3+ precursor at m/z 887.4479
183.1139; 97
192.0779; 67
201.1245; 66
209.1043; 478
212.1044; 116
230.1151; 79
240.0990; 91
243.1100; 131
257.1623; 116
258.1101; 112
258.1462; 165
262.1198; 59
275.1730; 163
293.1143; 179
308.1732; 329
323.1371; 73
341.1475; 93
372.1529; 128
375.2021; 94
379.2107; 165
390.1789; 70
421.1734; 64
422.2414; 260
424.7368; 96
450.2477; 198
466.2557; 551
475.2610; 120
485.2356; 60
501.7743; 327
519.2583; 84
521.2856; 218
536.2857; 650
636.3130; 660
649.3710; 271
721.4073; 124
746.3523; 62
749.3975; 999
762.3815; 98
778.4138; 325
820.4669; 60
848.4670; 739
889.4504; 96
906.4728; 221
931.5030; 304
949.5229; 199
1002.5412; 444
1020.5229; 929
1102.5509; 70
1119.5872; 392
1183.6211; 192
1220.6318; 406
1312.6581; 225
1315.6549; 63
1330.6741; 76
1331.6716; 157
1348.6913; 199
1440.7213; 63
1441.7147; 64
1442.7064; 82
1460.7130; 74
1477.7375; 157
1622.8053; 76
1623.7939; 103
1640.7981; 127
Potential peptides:
#1 AHVAAADLVTAYEQTVNQEINFQK | 99%
Mods: none
Chemical formula: C117H182N32O39
Theoretical neutral mass: 2659.3242 Da
Matched intensity: 95%
Backbone bonds with an ion: 20 of 23
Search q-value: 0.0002
Assignments: 183.1139 -> internal VT-H2O | 201.1245 -> internal VT | 209.1043 -> b2 | 212.1044 -> internal QT-H2O | 230.1151 -> internal QT | 240.0990 -> internal EQ-H2O | 243.1100 -> internal NQ | 257.1623 -> y2-H2O | 258.1101 -> internal EQ | 258.1462 -> y2-NH3 | 262.1198 -> internal NF | 275.1730 -> y2 | 293.1143 -> internal YE | 308.1732 -> b3 | 372.1529 -> internal NQE | 375.2021 -> b8++ | 379.2107 -> b4 | 390.1789 -> internal NFQ | 421.1734 -> internal YEQ | 422.2414 -> y3 | 424.7368 -> b9++ | 450.2477 -> b5 | 466.2557 -> b10-H2O++ | 475.2610 -> b10++ | 485.2356 -> internal NQEI | 501.7743 -> b11-H2O++ | 519.2583 -> y4-NH3 | 521.2856 -> b6 | 536.2857 -> y4 | 636.3130 -> b7 | 649.3710 -> y5 | 721.4073 -> a8 | 749.3975 -> b8 | 762.3815 -> b15-H2O++ | 778.4138 -> y6 | 820.4669 -> a9 | 848.4670 -> b9 | 889.4504 -> y7-NH3 | 906.4728 -> y7 | 931.5030 -> b10-H2O | 949.5229 -> b10 | 1002.5412 -> b11-H2O | 1020.5229 -> y8 | 1102.5509 -> y9-NH3 | 1119.5872 -> y9 | 1183.6211 -> b12 | 1220.6318 -> y10 | 1312.6581 -> b13 | 1330.6741 -> y11-H2O | 1331.6716 -> y11-NH3 | 1348.6913 -> y11 | 1440.7213 -> b14 | 1441.7147 -> b14 M+1 | 1442.7064 -> b14 M+2 | 1460.7130 -> y12-NH3 | 1477.7375 -> y12

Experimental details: Cleaved with trypsin. The fragmentation method was HCD, and the measurements were made on Orbitrap Fusion.